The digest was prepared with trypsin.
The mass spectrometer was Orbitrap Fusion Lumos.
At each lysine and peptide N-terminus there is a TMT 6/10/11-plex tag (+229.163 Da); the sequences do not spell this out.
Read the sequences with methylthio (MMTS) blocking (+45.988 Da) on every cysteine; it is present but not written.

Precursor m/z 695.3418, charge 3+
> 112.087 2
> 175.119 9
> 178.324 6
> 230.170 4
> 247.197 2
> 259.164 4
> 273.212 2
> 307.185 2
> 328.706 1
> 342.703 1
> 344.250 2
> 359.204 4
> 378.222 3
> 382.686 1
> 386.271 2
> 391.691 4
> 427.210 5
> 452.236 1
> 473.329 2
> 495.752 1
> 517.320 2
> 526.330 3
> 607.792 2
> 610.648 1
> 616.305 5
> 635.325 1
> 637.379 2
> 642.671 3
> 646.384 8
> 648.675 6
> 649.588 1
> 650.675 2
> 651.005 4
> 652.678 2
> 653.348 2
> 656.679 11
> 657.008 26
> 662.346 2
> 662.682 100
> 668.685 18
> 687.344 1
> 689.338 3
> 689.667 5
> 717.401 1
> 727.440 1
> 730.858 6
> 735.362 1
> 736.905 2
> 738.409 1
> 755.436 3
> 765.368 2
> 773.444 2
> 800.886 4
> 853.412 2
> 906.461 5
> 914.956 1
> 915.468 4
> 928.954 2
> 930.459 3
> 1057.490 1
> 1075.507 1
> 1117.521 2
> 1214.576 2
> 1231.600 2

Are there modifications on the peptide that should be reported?
Yes, phosphorylation on S3.

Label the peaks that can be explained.
y1 +R = 175.119 | y4 +SVR = 517.320 | y4^2 = 259.164 | y6 +AE = 717.401 | y6^2 = 359.204 | y8^2 +GE = 452.236 | y9^2 +S = 495.752 | y12 +PSG = 1231.600 | y12^2 = 616.305 | y14^2 +AA = 687.344 | y15^2 +S = 730.858 | b1 +R = 386.271 | b5^2 = 391.691 | b6 +A = 853.412 | b6^2 = 427.210 | y11-17 = 1117.521 | y12-17 = 1214.576 | y12-17^2 = 607.792 | y16-98^2 = 765.368 | y17-98^2 = 800.886 | b3-98 = 526.330 | b4-98^2 = 307.185 | b5-98^2 = 342.703 | b5-18^2 = 382.686 | b6-98 = 755.436 | b6-98^2 = 378.222 | b12-98^2 = 635.325 | b14-98^2 = 735.362 | b17-98^2 = 906.461 | p-98^3 = 662.682 | p-18^3 = 689.338 | p-17^3 = 689.667 | imm. R-17 = 112.087 | cleaved tag = 230.170

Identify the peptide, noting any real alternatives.
RAS(+79.97)SAAPSGSGEAESVRR
Estimated probability: 85%
Could also be: RASS(+79.97)AAPSGSGEAESVRR 15%

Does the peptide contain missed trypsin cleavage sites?
Yes: after R1 and R17 (2 in all).